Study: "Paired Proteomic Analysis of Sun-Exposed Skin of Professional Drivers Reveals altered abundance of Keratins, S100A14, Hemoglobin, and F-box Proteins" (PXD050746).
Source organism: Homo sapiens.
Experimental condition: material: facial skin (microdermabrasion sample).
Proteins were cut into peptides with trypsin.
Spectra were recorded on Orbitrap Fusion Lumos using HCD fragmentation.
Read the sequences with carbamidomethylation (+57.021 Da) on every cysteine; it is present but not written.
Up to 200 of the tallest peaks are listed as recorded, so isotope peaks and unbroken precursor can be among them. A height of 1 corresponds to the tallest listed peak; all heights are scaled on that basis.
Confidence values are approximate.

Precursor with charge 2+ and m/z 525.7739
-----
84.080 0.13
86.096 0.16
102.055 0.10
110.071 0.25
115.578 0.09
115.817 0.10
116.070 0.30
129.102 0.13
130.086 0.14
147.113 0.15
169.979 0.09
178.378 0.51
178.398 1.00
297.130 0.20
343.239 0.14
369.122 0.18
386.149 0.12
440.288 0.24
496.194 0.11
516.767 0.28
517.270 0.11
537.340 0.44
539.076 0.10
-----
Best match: QPCQPPPVK
Confidence: secure, 99%
Molecular formula: C46H75N13O13S
Theoretical neutral mass: 1049.5328 Da
Share of listed intensity explained: 43%
From protein: Small proline-rich protein 4 (SPRR4, Q96PI1)
Taxon: Homo sapiens
Observed mass: 1049.533 Da
Order not shown by the fragments: Q1-C3, P7-V8
What each peak is: 147.113 = y1, 343.239 = y3, 440.288 = y4, 537.340 = y5, 386.149 = b3, 129.102 = y1-H2O, 130.086 = y1-NH3, 369.122 = b3-NH3, 496.194 = b4-H2O, 516.767 = prec-H2O²⁺, 84.080 = immonium K-NH3, 517.270 = prec-H2O²⁺ M+1